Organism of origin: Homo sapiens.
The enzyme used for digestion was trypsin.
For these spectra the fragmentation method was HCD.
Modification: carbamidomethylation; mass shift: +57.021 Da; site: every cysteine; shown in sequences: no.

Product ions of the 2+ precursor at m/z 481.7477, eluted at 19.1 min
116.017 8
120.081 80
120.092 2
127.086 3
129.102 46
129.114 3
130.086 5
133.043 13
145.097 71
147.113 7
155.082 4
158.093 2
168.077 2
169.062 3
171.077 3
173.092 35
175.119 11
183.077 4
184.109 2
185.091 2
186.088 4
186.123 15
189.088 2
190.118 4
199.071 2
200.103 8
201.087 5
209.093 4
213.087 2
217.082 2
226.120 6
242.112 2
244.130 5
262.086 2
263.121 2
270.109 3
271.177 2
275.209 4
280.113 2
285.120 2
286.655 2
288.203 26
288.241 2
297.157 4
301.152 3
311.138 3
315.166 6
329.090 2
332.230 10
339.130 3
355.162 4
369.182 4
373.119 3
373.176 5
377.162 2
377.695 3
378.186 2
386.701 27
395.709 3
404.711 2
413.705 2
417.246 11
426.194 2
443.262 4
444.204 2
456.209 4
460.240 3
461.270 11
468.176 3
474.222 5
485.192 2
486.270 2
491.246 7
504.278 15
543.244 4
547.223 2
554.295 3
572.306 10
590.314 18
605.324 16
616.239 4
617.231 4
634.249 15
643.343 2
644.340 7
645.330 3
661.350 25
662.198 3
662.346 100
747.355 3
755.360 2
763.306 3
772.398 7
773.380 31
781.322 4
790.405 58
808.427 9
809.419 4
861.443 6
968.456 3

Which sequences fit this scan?
TAQGTSELR
Reliability: high, 99%

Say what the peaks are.
129.114: imm R, 145.097: a2, 155.082: b2-18, 158.093: y1-17, 171.077: internal-TS-18, 173.092: b2, 175.119: y1, 186.088: internal-QG, 189.088: internal-TS, 199.071: internal-SE-18, 200.103: internal-AQ, 217.082: internal-SE, 244.130: y4-17^2+, 271.177: y2-17, 288.203: y2, 301.152: b3, 386.701: y7-18^2+, 395.709: y7^2+, 417.246: y3, 486.270: y4-18, 504.278: y4, 605.324: y5, 644.340: y6-18, 662.346: y6, 772.398: y7-18, 773.380: y7-17, 790.405: y7, 861.443: y8

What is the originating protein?
Ficolin-2 (FCN2, Q15485), residues 184 to 192.

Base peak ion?
Assignment for m/z 662.346: y6, i.e. the last 6 residues (GTSELR), charge 1+.

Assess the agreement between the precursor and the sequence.
Theory gives m/z 481.7487; the error is then -2.1 ppm.

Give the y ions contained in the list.
y1, y2, y3, y4, y5, y6, y7 and y8.